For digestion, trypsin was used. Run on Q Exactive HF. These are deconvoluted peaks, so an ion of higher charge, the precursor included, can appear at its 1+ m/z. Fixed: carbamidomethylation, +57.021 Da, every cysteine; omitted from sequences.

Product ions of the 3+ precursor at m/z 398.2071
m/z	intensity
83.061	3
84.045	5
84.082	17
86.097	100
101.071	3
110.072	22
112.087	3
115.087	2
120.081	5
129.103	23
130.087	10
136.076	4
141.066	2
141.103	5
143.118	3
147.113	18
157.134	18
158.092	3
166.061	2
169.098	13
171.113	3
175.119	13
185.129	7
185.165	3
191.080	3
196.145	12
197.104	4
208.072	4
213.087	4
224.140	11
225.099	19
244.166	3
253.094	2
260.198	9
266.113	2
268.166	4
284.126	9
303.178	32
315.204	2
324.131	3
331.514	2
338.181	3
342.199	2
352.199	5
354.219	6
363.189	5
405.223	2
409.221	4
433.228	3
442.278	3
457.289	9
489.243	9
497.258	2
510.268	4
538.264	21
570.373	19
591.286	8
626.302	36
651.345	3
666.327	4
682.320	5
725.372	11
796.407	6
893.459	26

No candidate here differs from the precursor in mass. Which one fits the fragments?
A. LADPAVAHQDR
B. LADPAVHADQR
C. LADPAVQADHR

Select B (LADPAVHADQR). Matched b and y ions stand at 7 for A, 9 for B and 7 for C.

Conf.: 99%
Labelled peaks: 84.045 -> imm(Q-NH3), 86.097 -> imm(L/I), 101.071 -> imm(Q), 110.072 -> imm(H), 112.087 -> imm(R-NH3), 141.103 -> int. PA-CO, 143.118 -> int. AV-CO, 157.134 -> a2+, 158.092 -> y1-NH3+, 169.098 -> int. PA, 171.113 -> int. AV, 175.119 -> y1+, 185.129 -> b2+, 213.087 -> int. DP, 268.166 -> int. PAV, 284.126 -> int. ADP, 303.178 -> y2+, 324.131 -> int. HAD, 363.189 -> y6++, 405.223 -> int. PAVH, 489.243 -> y4+, 591.286 -> int. PAVHAD, 626.302 -> y5+, 725.372 -> y6+, 796.407 -> y7+, 893.459 -> y8+